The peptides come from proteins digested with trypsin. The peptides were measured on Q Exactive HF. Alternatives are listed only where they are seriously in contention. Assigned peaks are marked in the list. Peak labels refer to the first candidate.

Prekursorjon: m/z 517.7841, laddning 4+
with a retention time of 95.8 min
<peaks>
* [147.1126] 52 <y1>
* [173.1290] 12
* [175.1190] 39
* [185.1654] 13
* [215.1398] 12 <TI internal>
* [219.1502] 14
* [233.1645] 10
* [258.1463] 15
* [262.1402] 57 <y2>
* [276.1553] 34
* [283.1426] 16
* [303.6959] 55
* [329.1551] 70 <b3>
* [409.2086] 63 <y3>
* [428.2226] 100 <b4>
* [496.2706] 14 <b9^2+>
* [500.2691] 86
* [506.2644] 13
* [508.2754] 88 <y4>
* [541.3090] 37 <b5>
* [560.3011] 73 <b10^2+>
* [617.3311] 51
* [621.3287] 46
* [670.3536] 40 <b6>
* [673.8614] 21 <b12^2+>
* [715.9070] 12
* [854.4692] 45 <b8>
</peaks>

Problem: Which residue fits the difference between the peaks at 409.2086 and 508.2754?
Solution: Gap of 99.0668 observed, consistent with residue mass 99.0684 for valine (V).

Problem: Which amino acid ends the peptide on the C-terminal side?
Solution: It is lysine (K).

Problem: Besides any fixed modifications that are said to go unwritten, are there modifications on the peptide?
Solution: No, nothing to report.

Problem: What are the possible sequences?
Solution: RGDVLELAHQINTIVFDK (confidence 99%)

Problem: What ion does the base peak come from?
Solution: The peak at m/z 428.2226 is the ion b4, which here means the first 4 residues (RGDV), charge 1+.

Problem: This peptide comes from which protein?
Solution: Copper-exporting P-type ATPase (IGS65_005740, A0AAX1K0A7), residues 417 to 434; it is shared, with other genes numbering 1.